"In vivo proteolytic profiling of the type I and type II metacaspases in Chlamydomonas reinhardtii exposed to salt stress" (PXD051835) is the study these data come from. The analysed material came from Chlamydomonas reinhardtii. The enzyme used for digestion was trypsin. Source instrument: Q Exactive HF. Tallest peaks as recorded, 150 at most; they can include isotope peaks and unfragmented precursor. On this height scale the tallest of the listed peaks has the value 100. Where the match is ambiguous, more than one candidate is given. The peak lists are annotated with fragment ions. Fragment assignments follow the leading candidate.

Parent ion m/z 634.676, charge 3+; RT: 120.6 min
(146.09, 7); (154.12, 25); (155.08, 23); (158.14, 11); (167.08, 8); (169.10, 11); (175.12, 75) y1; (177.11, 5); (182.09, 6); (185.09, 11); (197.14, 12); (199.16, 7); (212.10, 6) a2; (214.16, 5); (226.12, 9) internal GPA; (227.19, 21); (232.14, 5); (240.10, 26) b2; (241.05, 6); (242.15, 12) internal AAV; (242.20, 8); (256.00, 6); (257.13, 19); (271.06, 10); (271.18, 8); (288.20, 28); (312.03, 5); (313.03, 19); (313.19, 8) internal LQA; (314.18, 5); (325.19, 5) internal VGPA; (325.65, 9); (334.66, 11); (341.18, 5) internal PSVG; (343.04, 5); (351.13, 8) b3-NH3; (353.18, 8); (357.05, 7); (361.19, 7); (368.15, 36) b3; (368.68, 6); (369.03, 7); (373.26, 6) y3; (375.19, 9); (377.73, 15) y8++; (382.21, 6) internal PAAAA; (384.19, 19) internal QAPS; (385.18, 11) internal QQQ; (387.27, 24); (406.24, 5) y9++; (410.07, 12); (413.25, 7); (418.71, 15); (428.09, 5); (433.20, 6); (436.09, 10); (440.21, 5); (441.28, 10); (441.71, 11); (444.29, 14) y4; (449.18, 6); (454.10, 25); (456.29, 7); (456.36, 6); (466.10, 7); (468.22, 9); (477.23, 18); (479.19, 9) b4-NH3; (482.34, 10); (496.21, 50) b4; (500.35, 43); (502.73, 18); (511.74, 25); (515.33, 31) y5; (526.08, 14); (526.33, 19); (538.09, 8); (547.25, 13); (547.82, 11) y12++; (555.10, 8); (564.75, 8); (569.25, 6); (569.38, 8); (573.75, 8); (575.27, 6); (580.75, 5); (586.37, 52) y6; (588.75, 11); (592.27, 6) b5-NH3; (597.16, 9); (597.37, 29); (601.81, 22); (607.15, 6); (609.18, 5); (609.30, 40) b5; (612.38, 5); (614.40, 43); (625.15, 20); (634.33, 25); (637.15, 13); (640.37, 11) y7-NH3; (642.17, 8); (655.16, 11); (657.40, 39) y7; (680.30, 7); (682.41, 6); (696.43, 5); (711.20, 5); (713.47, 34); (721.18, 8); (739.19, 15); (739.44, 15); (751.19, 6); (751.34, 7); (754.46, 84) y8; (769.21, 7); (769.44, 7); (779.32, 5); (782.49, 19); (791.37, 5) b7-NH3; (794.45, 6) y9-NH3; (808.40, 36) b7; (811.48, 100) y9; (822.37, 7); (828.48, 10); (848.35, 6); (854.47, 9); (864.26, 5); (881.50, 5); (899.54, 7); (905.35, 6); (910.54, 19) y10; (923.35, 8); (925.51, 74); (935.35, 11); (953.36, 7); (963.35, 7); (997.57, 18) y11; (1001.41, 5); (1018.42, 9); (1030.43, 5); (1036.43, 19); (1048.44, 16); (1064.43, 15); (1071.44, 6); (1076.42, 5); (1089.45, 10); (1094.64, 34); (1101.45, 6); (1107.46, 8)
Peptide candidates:
1. [Gln->pyro-Glu]-QQQQLQAPSVGPAAAAVVR [99%]
Mods: cyclisation to pyroglutamate on the N-terminus | Chemical formula: C82H136N26O26 | Theoretical neutral mass: 1901.0119 Da | Explained intensity: 36% | Bond coverage: 15 of 18 | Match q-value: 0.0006 | Residues the ladder does not order: Q1-Q2, Q6-A7